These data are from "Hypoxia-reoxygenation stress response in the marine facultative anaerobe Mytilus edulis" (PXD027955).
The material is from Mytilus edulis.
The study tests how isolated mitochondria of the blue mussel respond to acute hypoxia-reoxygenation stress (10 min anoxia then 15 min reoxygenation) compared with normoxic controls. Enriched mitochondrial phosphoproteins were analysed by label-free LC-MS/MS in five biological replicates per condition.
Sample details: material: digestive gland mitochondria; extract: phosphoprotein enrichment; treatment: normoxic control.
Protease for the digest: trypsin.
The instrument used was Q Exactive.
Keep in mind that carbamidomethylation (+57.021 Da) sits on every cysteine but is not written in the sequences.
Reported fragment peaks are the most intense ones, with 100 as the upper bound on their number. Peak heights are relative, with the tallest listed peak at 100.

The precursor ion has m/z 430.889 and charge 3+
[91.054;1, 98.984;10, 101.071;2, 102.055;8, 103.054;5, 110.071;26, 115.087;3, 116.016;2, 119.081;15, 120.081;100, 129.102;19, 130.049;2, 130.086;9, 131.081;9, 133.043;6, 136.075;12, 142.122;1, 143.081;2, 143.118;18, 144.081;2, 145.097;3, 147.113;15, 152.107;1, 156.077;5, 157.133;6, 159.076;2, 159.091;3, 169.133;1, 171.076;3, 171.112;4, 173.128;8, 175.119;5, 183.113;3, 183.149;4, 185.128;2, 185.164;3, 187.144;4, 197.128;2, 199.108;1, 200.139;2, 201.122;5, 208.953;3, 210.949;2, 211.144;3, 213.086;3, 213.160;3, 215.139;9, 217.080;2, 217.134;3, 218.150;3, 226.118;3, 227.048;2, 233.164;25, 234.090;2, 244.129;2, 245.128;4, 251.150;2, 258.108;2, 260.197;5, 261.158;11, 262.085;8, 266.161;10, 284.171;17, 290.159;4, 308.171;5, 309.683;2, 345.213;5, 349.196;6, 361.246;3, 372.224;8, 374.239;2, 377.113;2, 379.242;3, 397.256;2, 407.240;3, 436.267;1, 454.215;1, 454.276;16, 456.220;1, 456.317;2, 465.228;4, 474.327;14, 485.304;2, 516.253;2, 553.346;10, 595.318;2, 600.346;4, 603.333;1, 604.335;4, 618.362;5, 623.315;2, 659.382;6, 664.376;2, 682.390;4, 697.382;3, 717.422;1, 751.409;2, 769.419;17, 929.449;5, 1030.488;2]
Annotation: [(147.113, "y1 +K"), (284.171, "y2 +H"), (397.256, "y3 +L"), (454.276, "y4 +G"), (553.346, "y5 +V"), (682.390, "y6 +E"), (769.419, "y7 +S"), (929.449, "y8 +C"), (465.228, "y8^2"), (1030.488, "y9 +T"), (261.158, "b2 +FL"), (129.102, "y1-H2O"), (130.086, "y1-NH3"), (266.161, "y2-H2O"), (379.242, "y3-H2O"), (436.267, "y4-H2O"), (664.376, "y6-H2O"), (751.409, "y7-H2O"), (456.220, "y8-H2O^2"), (233.164, "a2"), (143.118, "internal GL-CO"), (171.112, "internal GL"), (187.144, "internal LT-CO"), (197.128, "internal LT-H2O"), (215.139, "internal LT"), (217.080, "internal SE"), (234.090, "internal TC-CO"), (251.150, "internal LH"), (262.085, "internal TC"), (308.171, "internal GLH"), (377.113, "internal CSE"), (407.240, "internal VGLH"), (102.055, "Imm-E"), (110.071, "Imm-H"), (120.081, "Imm-F"), (133.043, "Imm-C(cam)")]
Call: FLTCSEVGLHK
Match confidence: 0.99
Modified residues: only the fixed ones | Chemical formula: C57H91N15O17S | Species: Mytilus edulis | Observed mass: 1289.645 Da | Order not shown by the fragments: F1-L2